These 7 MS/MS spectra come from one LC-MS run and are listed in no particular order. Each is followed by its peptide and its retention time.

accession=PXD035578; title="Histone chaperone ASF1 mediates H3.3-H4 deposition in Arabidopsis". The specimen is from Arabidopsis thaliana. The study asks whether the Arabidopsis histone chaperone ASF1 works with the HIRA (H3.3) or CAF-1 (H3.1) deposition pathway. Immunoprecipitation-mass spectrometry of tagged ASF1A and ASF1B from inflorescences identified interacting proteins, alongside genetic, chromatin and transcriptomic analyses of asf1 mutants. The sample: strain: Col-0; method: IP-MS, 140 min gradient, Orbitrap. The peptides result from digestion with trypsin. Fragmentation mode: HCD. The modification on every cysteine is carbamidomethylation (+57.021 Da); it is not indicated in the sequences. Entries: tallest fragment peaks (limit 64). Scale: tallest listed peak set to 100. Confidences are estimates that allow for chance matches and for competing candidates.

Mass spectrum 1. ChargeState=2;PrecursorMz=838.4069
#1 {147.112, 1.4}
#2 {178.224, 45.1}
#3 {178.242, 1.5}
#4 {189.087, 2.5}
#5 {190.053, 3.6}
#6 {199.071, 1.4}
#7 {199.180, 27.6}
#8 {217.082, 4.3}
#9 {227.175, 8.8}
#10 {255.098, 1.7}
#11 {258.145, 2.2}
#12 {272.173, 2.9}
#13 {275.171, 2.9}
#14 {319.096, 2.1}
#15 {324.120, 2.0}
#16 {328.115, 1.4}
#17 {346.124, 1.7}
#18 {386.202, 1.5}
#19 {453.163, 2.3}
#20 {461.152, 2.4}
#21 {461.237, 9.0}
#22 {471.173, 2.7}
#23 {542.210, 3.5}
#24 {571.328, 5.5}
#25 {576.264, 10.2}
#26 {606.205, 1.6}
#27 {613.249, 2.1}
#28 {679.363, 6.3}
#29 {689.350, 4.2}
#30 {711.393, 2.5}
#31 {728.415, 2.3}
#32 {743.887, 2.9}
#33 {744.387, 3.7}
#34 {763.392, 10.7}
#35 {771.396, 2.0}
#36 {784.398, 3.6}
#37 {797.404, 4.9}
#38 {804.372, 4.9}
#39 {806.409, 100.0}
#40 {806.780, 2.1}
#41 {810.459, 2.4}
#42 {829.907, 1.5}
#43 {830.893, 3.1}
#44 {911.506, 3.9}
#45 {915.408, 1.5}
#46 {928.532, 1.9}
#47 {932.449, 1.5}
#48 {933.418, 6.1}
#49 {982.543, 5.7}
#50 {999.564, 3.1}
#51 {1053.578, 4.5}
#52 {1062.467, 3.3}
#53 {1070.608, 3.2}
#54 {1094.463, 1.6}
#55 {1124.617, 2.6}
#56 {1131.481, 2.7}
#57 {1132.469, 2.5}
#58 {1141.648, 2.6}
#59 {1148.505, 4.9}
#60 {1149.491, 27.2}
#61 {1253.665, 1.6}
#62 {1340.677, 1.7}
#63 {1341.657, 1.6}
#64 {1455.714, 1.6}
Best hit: (ac)-M(ox)ESEAAATVQATRPR
Conf.: secure, 99%
Could also be: none
Assigned peaks: {"272.173": "y2+", "728.415": "y6+", "928.532": "y8+", "999.564": "y9+", "1070.608": "y10+", "1141.648": "y11+", "571.328": "y11++", "679.363": "y13++", "743.887": "y14++", "190.053": "b1+", "319.096": "b2+", "606.205": "b5+", "711.393": "y6-NH3+", "810.459": "y7-NH3+", "911.506": "y8-NH3+", "982.543": "y9-NH3+", "1053.578": "y10-NH3+", "1124.617": "y11-NH3+", "1253.665": "y12-NH3+", "1340.677": "y13-NH3+", "255.098": "b2-CH4SO+", "471.173": "b4-CH4SO+", "542.210": "b5-CH4SO+", "613.249": "b6-CH4SO+", "806.409": "prec-CH4SO++", "829.907": "prec-NH3++", "744.387": "y14++ isotope"}
RT: 43.2 min

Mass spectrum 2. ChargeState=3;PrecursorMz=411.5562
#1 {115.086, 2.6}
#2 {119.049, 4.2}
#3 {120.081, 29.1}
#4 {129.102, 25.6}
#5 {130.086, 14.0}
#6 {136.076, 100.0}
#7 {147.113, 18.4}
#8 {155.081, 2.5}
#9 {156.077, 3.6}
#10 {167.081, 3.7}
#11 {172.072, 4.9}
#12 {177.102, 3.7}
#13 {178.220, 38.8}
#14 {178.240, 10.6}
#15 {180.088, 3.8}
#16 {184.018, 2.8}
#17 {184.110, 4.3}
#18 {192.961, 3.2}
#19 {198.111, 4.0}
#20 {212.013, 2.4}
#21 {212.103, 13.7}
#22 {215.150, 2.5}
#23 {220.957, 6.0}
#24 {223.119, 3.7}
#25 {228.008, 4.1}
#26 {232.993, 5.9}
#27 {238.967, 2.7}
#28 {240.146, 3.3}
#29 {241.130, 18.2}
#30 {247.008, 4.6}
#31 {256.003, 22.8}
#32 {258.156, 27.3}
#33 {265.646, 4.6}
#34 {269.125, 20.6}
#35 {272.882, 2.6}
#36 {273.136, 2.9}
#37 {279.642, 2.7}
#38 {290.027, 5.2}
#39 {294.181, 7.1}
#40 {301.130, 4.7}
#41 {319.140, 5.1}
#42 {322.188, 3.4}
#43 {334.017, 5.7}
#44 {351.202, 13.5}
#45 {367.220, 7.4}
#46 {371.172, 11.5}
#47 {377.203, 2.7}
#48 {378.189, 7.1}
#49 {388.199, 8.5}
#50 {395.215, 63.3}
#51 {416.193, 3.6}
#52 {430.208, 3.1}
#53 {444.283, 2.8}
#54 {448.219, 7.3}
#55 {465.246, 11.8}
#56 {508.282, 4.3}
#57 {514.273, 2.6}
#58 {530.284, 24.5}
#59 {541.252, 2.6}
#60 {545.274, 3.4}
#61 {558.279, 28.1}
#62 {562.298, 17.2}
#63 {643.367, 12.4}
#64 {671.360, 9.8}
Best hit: TRHYLPNGFK
Conf.: secure, 99%
Could also be: none
Assigned peaks: {"147.113": "y1+", "294.181": "y2+", "351.202": "y3+", "465.246": "y4+", "562.298": "y5+", "258.156": "b2+", "395.215": "b3+", "198.111": "b3++", "558.279": "b4+", "279.642": "b4++", "671.360": "b5+", "129.102": "y1-H2O+", "130.086": "y1-NH3+", "448.219": "y4-NH3+", "545.274": "y5-NH3+", "240.146": "b2-H2O+", "241.130": "b2-NH3+", "377.203": "b3-H2O+", "378.189": "b3-NH3+", "541.252": "b4-NH3+", "367.220": "a3+", "530.284": "a4+", "643.367": "a5+", "172.072": "internal-NG", "212.103": "internal-PN", "269.125": "internal-PNG", "273.136": "internal-HY-CO", "301.130": "internal-HY", "319.140": "internal-NGF", "416.193": "internal-PNGF", "120.081": "imm(F)", "136.076": "imm(Y)"}
RT: 26.4 min

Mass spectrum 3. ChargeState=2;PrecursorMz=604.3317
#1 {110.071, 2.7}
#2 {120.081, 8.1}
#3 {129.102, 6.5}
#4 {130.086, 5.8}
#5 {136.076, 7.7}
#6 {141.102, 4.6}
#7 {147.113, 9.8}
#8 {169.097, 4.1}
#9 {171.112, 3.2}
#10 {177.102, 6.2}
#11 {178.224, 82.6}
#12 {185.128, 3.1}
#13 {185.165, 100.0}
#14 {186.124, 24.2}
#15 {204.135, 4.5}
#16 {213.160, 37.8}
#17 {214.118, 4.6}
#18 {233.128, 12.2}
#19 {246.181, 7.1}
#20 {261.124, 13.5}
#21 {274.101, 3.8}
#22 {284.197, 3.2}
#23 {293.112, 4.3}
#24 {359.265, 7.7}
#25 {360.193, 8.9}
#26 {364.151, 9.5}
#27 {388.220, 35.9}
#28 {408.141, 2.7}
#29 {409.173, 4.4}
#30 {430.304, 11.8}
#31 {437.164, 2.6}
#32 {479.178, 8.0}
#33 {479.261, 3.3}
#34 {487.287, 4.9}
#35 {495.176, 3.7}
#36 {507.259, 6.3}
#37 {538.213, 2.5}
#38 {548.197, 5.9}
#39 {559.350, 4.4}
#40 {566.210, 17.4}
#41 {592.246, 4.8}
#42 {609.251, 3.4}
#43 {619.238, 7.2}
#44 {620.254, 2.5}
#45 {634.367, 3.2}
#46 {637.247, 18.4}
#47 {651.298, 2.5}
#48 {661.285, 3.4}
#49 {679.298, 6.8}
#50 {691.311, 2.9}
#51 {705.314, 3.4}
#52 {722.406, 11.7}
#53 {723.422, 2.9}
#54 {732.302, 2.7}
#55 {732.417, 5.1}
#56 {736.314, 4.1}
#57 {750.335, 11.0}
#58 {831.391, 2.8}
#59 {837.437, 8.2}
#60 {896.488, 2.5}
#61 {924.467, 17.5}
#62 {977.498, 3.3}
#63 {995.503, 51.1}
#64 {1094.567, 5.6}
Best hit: LVASDYEALVK
Conf.: secure, 99%
Could also be: none
Assigned peaks: {"147.113": "y1+", "246.181": "y2+", "359.265": "y3+", "430.304": "y4+", "559.350": "y5+", "722.406": "y6+", "837.437": "y7+", "924.467": "y8+", "995.503": "y9+", "1094.567": "y10+", "213.160": "b2+", "284.197": "b3+", "129.102": "y1-H2O+", "130.086": "y1-NH3+", "977.498": "y9-H2O+", "831.391": "b8-H2O+", "185.165": "a2+", "171.112": "internal-VA", "185.128": "internal-AL", "274.101": "internal-ASD", "293.112": "internal-YE", "364.151": "internal-YEA", "408.141": "internal-DYE", "437.164": "internal-ASDY", "479.178": "internal-DYEA", "495.176": "internal-SDYE", "136.076": "imm(Y)"}
RT: 73.5 min

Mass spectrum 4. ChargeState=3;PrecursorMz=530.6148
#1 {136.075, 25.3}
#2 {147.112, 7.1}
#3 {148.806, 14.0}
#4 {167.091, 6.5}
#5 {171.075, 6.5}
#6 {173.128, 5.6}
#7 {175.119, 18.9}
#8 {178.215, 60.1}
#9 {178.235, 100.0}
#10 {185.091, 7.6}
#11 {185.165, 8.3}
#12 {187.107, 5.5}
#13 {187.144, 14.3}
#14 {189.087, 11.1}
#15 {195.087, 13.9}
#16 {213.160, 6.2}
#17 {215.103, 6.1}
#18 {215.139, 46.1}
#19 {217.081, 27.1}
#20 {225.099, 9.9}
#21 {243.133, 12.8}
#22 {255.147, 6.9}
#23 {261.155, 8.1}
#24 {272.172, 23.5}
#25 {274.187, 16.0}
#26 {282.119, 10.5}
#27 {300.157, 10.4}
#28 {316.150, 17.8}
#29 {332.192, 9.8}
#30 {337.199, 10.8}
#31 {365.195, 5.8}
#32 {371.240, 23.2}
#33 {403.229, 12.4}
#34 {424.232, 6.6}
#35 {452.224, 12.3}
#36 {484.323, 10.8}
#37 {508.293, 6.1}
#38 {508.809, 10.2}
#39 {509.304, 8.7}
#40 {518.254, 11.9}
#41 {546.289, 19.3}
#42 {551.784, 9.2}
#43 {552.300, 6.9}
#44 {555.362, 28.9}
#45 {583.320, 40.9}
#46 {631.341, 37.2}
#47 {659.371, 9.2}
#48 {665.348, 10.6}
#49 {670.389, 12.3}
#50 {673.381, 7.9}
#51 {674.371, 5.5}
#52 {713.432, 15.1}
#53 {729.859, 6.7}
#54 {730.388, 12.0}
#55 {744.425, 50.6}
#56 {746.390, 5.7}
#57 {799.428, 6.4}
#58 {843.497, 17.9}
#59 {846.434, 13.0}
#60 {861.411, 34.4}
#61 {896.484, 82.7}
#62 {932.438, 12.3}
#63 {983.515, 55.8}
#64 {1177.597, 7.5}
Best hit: LEGLGHSPEDAIVPR
Conf.: secure, 99%
Could also be: none
Assigned peaks: {"175.119": "y1+", "272.172": "y2+", "371.240": "y3+", "484.323": "y4+", "555.362": "y5+", "670.389": "y6+", "799.428": "y7+", "896.484": "y8+", "983.515": "y9+", "1177.597": "y11+", "243.133": "b2+", "300.157": "b3+", "255.147": "y2-NH3+", "551.784": "y10-H2O++", "665.348": "y13-H2O++", "215.139": "a2+", "282.119": "internal-GHS", "365.195": "internal-GLGH"}
RT: 61.7 min

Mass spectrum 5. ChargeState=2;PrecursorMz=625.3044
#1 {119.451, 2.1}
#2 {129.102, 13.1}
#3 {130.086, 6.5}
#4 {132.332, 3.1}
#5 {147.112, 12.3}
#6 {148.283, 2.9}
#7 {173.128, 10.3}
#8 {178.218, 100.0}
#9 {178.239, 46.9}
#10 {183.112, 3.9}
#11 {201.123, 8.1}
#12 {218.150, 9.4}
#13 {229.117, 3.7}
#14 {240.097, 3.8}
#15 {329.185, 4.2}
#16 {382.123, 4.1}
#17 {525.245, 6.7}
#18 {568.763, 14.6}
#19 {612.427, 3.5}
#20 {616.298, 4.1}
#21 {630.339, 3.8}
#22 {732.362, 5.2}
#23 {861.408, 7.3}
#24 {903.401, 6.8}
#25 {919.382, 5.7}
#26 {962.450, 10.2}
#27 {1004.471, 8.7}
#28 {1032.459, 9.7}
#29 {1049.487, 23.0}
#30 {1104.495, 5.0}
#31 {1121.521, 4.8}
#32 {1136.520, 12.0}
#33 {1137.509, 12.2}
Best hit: LSSTENRDEAK
Conf.: secure, 99%
Could also be: none
Assigned peaks: {"147.112": "y1+", "218.150": "y2+", "732.362": "y6+", "861.408": "y7+", "962.450": "y8+", "1049.487": "y9+", "525.245": "y9++", "1136.520": "y10+", "568.763": "y10++", "201.123": "b2+", "1032.459": "b9+", "129.102": "y1-H2O+", "130.086": "y1-NH3+", "329.185": "y3-H2O+", "183.112": "b2-H2O+", "173.128": "a2+", "616.298": "prec-H2O++"}
RT: 1.2 min

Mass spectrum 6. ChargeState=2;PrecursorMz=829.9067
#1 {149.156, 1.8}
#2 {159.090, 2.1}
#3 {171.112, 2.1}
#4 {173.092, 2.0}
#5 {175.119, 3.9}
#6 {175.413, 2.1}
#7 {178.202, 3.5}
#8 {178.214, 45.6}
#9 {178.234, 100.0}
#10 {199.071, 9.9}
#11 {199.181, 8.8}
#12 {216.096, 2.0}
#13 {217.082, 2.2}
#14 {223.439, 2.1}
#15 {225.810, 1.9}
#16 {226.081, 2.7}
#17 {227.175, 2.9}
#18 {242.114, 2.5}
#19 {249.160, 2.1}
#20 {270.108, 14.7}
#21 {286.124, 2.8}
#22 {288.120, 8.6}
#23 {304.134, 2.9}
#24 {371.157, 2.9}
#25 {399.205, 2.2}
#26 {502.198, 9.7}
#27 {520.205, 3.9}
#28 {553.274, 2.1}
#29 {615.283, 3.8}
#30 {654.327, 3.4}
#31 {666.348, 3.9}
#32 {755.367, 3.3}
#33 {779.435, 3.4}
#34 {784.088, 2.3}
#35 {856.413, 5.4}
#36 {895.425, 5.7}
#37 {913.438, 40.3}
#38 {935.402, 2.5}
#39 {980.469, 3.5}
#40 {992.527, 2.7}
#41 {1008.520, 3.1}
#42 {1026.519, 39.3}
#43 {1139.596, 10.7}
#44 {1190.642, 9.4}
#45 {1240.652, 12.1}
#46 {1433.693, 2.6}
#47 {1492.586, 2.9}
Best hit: DTAMTIIGTTTFGSSR
Conf.: secure, 99%
Could also be: none
Assigned peaks: {"175.119": "y1+", "553.274": "y5+", "654.327": "y6+", "755.367": "y7+", "856.413": "y8+", "913.438": "y9+", "1026.519": "y10+", "1139.596": "y11+", "1240.652": "y12+", "217.082": "b2+", "288.120": "b3+", "520.205": "b5+", "895.425": "y9-H2O+", "1008.520": "y10-H2O+", "199.071": "b2-H2O+", "270.108": "b3-H2O+", "502.198": "b5-H2O+", "615.283": "b6-H2O+", "171.112": "internal-IG", "173.092": "internal-TA", "199.181": "internal-II-CO", "227.175": "internal-II", "286.124": "internal-TAM-H2O", "304.134": "internal-TAM"}
RT: 94.1 min

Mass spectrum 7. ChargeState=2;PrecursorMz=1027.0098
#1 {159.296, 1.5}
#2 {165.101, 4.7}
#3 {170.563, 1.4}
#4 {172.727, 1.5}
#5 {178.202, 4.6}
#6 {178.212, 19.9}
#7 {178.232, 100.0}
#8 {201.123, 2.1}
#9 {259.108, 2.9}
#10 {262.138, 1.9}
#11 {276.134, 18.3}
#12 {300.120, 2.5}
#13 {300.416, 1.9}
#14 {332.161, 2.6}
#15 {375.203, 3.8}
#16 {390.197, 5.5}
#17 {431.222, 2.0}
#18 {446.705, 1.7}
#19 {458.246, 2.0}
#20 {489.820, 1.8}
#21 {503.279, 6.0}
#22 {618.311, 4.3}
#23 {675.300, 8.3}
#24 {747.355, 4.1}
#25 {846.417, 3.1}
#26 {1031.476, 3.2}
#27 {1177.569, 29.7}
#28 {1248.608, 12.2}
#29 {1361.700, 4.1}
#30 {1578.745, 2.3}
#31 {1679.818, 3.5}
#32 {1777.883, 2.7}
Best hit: FQVTSELAPSFVEDIGADK
Conf.: secure, 99%
Could also be: none
Assigned peaks: {"262.138": "y2+", "390.197": "y4+", "503.279": "y5+", "618.311": "y6+", "747.355": "y7+", "846.417": "y8+", "1177.569": "y11+", "1248.608": "y12+", "1361.700": "y13+", "1777.883": "y17+", "276.134": "b2+", "375.203": "b3+", "259.108": "b2-NH3+", "458.246": "b4-H2O+", "675.300": "b6-NH3+", "201.123": "internal-VT", "332.161": "internal-PSF"}
RT: 116.1 min